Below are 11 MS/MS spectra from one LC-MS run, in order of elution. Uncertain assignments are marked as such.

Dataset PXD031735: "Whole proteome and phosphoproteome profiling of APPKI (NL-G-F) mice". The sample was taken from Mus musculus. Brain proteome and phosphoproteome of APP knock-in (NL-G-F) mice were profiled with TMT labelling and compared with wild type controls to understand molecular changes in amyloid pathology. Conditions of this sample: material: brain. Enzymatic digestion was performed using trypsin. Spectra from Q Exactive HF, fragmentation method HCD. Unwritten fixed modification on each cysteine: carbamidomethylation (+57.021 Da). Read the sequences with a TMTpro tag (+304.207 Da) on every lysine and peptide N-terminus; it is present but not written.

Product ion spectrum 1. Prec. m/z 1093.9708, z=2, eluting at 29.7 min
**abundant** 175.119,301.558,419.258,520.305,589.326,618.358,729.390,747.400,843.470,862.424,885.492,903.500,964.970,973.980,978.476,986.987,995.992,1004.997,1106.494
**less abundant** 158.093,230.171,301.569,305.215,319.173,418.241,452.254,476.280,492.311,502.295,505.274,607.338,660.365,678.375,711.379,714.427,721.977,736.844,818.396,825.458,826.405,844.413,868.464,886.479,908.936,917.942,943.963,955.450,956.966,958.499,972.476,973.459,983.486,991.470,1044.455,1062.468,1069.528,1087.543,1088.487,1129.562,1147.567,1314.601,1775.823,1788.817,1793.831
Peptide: NTSAS(ph)DEDERLS(ph)VGSR
Confidence in the match: 0.80
Also possible: NTS(ph)AS(ph)DEDERLSVGSR [0.15]
Positional isomers that this scan does not fully resolve.
Assigned peaks, taking the likeliest candidate: 419.258 [b1+] | 747.400 [b5-H3PO4+] | 885.492 [y8-H3PO4+] | 589.326 [b3-H2O+] | 1106.494 [b8-H3PO4+] | 862.424 [b6-H3PO4+] | 175.119 [y1+] | 520.305 [b2+] | 1129.562 [y10-H3PO4+] | 418.241 [y4+] | 660.365 [b4-H2O+] | 502.295 [b2-H2O+] | 305.215 [whole tag] | 492.311 [a2+] | 319.173 [y3+] | 991.470 [b7-H3PO4+] | 607.338 [b3+] | 678.375 [b4+] | 158.093 [y1-NH3+]

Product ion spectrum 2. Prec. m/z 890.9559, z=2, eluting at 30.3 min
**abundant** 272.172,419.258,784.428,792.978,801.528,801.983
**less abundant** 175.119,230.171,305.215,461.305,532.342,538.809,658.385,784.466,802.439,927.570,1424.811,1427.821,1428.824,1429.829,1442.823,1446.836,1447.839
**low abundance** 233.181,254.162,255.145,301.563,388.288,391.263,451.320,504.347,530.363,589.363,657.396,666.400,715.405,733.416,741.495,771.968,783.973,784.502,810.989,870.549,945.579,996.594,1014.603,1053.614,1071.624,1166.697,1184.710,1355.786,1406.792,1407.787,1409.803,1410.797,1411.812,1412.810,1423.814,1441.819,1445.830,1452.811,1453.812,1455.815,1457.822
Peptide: NLGS(ph)GS(ph)PKPR
Confidence in the match: 0.99
Also possible: none close
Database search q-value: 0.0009
Assigned peaks: 801.528 [y4+] | 272.172 [y2+] | 419.258 [b1+] | 532.342 [b2+] | 927.570 [y6-H3PO4+] | 175.119 [y1+] | 658.385 [b4-H3PO4+] | 305.215 [whole tag] | 504.347 [a2+] | 589.363 [b3+] | 784.502 [y4-NH3+] | 391.263 [a1+] | 254.162 [y2-H2O+] | 255.145 [y2-NH3+] | 715.405 [b5-H3PO4+] | 870.549 [y5-H3PO4+]

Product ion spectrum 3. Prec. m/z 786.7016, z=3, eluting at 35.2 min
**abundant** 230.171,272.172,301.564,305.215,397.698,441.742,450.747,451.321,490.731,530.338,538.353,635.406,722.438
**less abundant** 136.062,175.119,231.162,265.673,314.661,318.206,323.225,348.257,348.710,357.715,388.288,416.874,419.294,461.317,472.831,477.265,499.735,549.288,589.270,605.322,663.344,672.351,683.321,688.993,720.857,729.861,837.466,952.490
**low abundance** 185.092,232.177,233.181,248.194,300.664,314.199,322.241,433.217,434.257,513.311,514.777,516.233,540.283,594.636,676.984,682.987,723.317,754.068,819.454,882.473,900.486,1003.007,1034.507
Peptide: RS(ph)PSADQS(ph)LDDSPSK
Confidence in the match: 0.95
Also possible: none close
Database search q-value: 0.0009
Assigned peaks: 635.406 [y3+] | 530.338 [b2-H3PO4+] | 451.321 [y1+] | 722.438 [y4+] | 538.353 [y2+] | 490.731 [b6-H2O++] | 450.747 [b6-H3PO4++] | 305.215 [whole tag] | 397.698 [b4-H2O++] | 837.466 [y5+] | 314.661 [b2++] | 461.317 [b1+] | 318.206 [y3++] | 265.673 [b2-H3PO4++] | 952.490 [y6+] | 499.735 [b6++] | 357.715 [b4-H3PO4++] | 231.162 [b1++] | 433.217 [b5-H2O++] | 314.199 [b3-H3PO4++] | 185.092 [int PS] | 900.486 [b6-H3PO4+] | 819.454 [y5-H2O+] | 514.777 [b7-H3PO4++]

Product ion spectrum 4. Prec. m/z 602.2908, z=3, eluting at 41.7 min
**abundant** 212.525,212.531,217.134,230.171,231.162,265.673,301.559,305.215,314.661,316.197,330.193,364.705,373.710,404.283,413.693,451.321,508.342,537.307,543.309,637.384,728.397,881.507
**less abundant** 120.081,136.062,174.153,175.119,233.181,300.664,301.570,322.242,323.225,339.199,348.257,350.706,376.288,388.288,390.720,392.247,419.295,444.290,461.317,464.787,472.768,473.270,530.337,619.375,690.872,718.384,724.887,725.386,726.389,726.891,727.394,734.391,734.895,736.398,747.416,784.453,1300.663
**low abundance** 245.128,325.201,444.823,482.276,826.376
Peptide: RS(ph)ES(ph)PFEGK
Confidence in the match: 0.99
Also possible: none close
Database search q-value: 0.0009
Assigned peaks: 508.342 [y2+] | 413.693 [b4-H3PO4++] | 330.193 [b3-H3PO4++] | 265.673 [b2-H3PO4++] | 305.215 [whole tag] | 451.321 [y1+] | 881.507 [y5+] | 637.384 [y3+] | 231.162 [b1++] | 314.661 [b2++] | 784.453 [y4+] | 619.375 [y3-H2O+] | 120.081 [Imm-F] | 461.317 [b1+] | 530.337 [b2-H3PO4+] | 826.376 [b4-H3PO4+]

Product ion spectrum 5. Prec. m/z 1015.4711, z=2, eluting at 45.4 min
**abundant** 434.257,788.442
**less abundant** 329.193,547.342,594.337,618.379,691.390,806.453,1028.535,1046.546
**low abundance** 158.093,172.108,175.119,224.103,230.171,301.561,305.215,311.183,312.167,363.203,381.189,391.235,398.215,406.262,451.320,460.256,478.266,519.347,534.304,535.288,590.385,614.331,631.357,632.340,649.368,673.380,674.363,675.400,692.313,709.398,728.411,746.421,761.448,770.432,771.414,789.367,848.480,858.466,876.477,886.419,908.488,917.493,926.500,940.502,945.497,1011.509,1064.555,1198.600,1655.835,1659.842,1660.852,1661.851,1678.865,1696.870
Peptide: ELAGNSST(ph)PPPVS(ph)PGR
Confidence in the match: 0.80
Also possible: ELAGNSS(ph)TPPPVS(ph)PGR [0.15]
Positional isomers that this scan does not fully resolve.
Assigned peaks, taking the likeliest candidate: 788.442 [y8-H3PO4+] | 434.257 [b1+] | 329.193 [y3+] | 1046.546 [b8-H3PO4+] | 547.342 [b2+] | 594.337 [y6-H3PO4+] | 618.379 [b3+] | 691.390 [y7-H3PO4+] | 175.119 [y1+] | 406.262 [a1+] | 876.477 [b6+] | 675.400 [b4+] | 398.215 [y4-H3PO4+] | 305.215 [whole tag] | 886.419 [y8+] | 519.347 [a2+] | 158.093 [y1-NH3+] | 858.466 [b6-H2O+] | 848.480 [a6+] | 312.167 [y3-NH3+] | 311.183 [y3-H2O+] | 789.367 [y7+] | 692.313 [y6+] | 590.385 [a3+] | 945.497 [b7-H2O+] | 391.235 [int PPPV]

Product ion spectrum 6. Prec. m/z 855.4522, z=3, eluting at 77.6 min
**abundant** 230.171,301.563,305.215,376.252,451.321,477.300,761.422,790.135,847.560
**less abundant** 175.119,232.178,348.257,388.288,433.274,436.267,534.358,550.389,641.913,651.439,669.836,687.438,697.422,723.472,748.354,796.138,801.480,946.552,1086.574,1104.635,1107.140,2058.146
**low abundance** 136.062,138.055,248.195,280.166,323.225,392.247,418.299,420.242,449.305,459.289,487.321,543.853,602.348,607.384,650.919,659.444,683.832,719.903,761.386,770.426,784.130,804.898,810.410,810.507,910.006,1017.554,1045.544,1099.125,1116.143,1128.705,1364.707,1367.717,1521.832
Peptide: ATPLNSES(ph)PVRT(ph)PVTVK
Confidence in the match: 0.95
Also possible: none close
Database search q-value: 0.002
Assigned peaks: 451.321 [y1+] | 477.300 [b2+] | 376.252 [b1+] | 847.560 [y5+] | 305.215 [whole tag] | 348.257 [a1+] | 651.439 [y3+] | 550.389 [y2+] | 1086.574 [b8-H3PO4+] | 641.913 [y9-H3PO4++] | 687.438 [b4+] | 801.480 [b5+] | 449.305 [a2+] | 810.410 [b12-H3PO4++] | 1017.554 [b7+] | 719.903 [b11-H3PO4++] | 543.853 [y7-H3PO4++] | 459.289 [b2-H2O+] | 659.444 [a4+]

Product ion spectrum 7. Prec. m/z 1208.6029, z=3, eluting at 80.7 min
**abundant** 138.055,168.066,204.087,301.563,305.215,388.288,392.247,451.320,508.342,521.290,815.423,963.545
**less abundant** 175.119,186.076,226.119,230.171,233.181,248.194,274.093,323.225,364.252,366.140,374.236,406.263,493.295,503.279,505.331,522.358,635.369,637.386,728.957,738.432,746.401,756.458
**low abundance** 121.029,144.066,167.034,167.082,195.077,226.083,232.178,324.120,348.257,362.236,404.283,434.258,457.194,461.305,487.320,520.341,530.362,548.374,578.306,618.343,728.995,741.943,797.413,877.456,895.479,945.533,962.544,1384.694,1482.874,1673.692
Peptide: SEPQS(ph)PTEELSEAENESKPQTEGK
Confidence in the match: 0.98
Also possible: none close
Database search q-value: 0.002
Assigned peaks: 963.545 [y6+] | 521.290 [b2+] | 305.215 [whole tag] | 815.423 [b5-H3PO4+] | 508.342 [y2+] | 392.247 [b1+] | 451.320 [y1+] | 746.401 [b4+] | 493.295 [a2+] | 637.386 [y3+] | 738.432 [y4+] | 503.279 [b2-H2O+] | 364.252 [a1+] | 457.194 [int PTEE] | 741.943 [y8++] | 1384.694 [b10-H3PO4+] | 945.533 [y6-H2O+] | 618.343 [b3+] | 1482.874 [y8+]

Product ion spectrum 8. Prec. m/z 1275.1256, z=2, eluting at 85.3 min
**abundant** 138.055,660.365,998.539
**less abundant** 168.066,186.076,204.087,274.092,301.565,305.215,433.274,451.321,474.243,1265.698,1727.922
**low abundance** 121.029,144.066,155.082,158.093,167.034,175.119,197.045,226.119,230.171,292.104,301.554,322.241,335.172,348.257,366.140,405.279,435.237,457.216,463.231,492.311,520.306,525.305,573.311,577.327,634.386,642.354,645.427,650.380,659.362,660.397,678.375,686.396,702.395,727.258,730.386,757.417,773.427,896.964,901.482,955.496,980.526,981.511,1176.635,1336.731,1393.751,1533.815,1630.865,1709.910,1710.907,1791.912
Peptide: QSGT(ph)PPGM(ox)GAPGIPGASIVGGAGGR
Confidence in the match: 0.99
Also possible: none close
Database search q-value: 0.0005
Assigned peaks: 660.365 [b4-H3PO4+] | 998.539 [y12+] | 433.274 [b1+] | 1265.698 [y15+] | 1727.922 [y21-CH4SO+] | 305.215 [whole tag] | 474.243 [y6+] | 520.306 [b2+] | 405.279 [a1+] | 1393.751 [y17+] | 577.327 [b3+] | 757.417 [b5-H3PO4+] | 573.311 [y7+] | 1630.865 [y20-CH4SO+] | 175.119 [y1+] | 155.082 [int PG] | 901.482 [y11+] | 492.311 [a2+] | 686.396 [y8+] | 981.511 [y12-NH3+] | 980.526 [y12-H2O+] | 158.093 [y1-NH3+] | 1336.731 [y16+] | 773.427 [y9+] | 1533.815 [y19-CH4SO+] | 525.305 [int PGASIV] | 1791.912 [y21+] | 457.216 [y6-NH3+] | 226.119 [int GAP]

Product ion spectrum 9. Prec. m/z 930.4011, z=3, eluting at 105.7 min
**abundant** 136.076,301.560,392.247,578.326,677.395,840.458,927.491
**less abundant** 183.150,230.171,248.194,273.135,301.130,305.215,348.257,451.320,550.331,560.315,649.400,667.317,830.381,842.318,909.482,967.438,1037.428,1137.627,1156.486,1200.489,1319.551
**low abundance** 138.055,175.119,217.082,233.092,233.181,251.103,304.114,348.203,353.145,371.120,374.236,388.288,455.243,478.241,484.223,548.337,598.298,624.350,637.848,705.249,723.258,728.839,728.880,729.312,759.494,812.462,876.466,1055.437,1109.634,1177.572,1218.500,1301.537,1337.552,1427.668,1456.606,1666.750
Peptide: SWVYSPLHY(ph)SARPAS(ph)DGESDT
Confidence in the match: 0.25
Also possible: SWVYSPLHYS(ph)ARPAS(ph)DGESDT [0.20]; SWVYSPLHY(ph)S(ph)ARPASDGESDT [0.20]; SWVYSPLHYSARPAS(ph)DGES(ph)DT [0.10]
Positional isomers that this scan does not fully resolve.
Assigned peaks, taking the likeliest candidate: 677.395 [b3+] | 578.326 [b2+] | 136.076 [Imm-Y] | 392.247 [b1+] | 927.491 [b5+] | 840.458 [b4+] | 909.482 [b5-H2O+] | 1137.627 [b7+] | 649.400 [a3+] | 305.215 [whole tag] | 550.331 [a2+] | 560.315 [b2-H2O+] | 233.092 [int YS-H2O] | 637.848 [b8++] | 812.462 [a4+] | 251.103 [int YS] | 348.203 [int PLH] | 304.114 [y3-H2O+] | 1109.634 [a7+] | 217.082 [y2-H2O+]

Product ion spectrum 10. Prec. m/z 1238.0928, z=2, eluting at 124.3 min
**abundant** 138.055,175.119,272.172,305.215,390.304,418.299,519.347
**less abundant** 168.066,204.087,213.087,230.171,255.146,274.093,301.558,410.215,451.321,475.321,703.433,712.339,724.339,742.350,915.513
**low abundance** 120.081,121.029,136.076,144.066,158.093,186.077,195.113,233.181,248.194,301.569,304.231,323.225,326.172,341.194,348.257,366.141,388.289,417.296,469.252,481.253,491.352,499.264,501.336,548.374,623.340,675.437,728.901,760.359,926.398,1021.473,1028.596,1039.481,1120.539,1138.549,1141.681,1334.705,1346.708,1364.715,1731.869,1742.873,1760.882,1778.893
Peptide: LTPSPDIIVLS(ph)DNEASS(ph)PR
Confidence in the match: 0.98
Also possible: none close
Assigned peaks: 418.299 [b1+] | 272.172 [y2+] | 519.347 [b2+] | 390.304 [a1+] | 175.119 [y1+] | 305.215 [whole tag] | 915.513 [b6+] | 742.350 [y7-H3PO4+] | 703.433 [b4+] | 255.146 [y2-NH3+] | 213.087 [int PD] | 1028.596 [b7+] | 501.336 [b2-H2O+] | 491.352 [a2+] | 1141.681 [b8+] | 158.093 [y1-NH3+] | 341.194 [y3-H3PO4+] | 326.172 [int PDI] | 499.264 [y5-H3PO4+] | 675.437 [a4+] | 623.340 [int PSPDII]

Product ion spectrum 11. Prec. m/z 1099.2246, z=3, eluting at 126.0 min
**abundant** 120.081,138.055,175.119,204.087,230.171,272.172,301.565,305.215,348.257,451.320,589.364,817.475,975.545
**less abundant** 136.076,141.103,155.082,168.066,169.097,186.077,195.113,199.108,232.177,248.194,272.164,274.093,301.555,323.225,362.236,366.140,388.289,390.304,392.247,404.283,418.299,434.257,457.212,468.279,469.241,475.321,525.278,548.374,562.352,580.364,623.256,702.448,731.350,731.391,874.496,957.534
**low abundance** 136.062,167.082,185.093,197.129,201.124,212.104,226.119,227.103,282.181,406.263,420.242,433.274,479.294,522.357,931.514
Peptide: GLNLDGTPALSTLGGFS(ph)PASKPSS(ph)PR
Confidence in the match: 0.25
Also possible: GLNLDGTPALSTLGGFSPAS(ph)KPSS(ph)PR [0.25]; GLNLDGTPALS(ph)TLGGFSPASKPSS(ph)PR [0.15]; GLNLDGTPALST(ph)LGGFSPASKPSS(ph)PR [0.05]
Positional isomers that this scan does not fully resolve.
Assigned peaks, taking the likeliest candidate: 272.172 [y2+] | 305.215 [whole tag] | 175.119 [y1+] | 975.545 [b7+] | 817.475 [b5+] | 120.081 [Imm-F] | 589.364 [b3+] | 957.534 [b7-H2O+] | 702.448 [b4+] | 475.321 [b2+] | 362.236 [b1+] | 874.496 [b6+] | 525.278 [y5-H3PO4+] | 623.256 [y5+] | 282.181 [int PAL] | 479.294 [y6-H3PO4++]